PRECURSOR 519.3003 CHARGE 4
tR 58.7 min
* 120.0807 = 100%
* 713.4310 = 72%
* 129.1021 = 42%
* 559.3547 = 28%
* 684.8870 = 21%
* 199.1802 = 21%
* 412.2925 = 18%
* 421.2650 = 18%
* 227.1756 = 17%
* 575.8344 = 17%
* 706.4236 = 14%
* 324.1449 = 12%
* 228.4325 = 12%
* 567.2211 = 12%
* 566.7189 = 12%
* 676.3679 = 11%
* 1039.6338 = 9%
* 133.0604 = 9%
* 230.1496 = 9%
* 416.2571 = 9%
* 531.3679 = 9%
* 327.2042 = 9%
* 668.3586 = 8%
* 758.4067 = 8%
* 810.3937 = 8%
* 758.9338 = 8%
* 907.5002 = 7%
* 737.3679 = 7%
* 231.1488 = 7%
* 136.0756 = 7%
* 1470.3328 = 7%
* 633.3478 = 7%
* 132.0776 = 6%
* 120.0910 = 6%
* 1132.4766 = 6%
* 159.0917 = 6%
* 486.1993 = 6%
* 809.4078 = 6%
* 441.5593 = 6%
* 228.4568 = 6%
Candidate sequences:
  KVAIFFSNQPTKPSLQLR (prob. 90%)
PTMs: none
Calculated mass: 2073.1735 Da
Mass error: -0.7 ppm
Matched intensity: 58%
Cleavages seen: 8 of 17
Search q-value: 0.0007
Residues the ladder does not order: K1-I4, S7-N8, P10-T11, P13-L15, Q16-R18
Marked peaks: 120.0807 = imm F, 230.1496 = internal TK, 327.2042 = internal PTK, 412.2925 = b4, 416.2571 = y3, 421.2650 = y7^2, 559.3547 = b5, 575.8344 = y10-NH3^2, 676.3679 = y12-NH3^2, 684.8870 = y12^2, 706.4236 = b6, 713.4310 = y6, 758.4067 = y13^2, 907.5002 = b8, 1039.6338 = y9

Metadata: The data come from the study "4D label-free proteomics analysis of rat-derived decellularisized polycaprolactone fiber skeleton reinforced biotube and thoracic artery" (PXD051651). In terms of species, the sample is from Rattus norvegicus. The study profiles the proteins in two decellularized rat-derived scaffolds to judge their capacity to induce vascular regeneration as vascular grafts. It compares a decellularized polycaprolactone fiber skeleton reinforced biotube with decellularized thoracic artery using label-free proteomics. Experimental condition: material: decellularized polycaprolactone fiber reinforced biotube. Digest: trypsin. Instrument = Orbitrap Fusion; fragmentation = HCD.